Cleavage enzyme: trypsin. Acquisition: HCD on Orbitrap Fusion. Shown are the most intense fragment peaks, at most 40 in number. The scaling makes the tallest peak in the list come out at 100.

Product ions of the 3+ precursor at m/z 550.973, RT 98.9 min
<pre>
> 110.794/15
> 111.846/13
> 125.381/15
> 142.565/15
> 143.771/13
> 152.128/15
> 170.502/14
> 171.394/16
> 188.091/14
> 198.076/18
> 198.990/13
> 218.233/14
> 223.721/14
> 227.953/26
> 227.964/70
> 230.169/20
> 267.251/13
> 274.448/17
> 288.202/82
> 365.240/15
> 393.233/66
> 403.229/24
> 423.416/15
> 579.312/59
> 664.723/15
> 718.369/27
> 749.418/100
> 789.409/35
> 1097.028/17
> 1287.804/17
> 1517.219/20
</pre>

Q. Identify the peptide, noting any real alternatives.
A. (+229.16)-YWLGLASLDDLR (confidence 0.99)

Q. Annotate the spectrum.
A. y(2) at 288.202, y(3) at 403.229, y(6) at 718.369, y(7) at 789.409, b(1) at 393.233, b(2) at 579.312, b(4) at 749.418, a(1) at 365.240, tag ion at 230.169

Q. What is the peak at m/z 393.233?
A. m/z 393.233 = b(1); the first residue (Y), charge 1+.

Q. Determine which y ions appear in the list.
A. y2, y3, y6 and y7.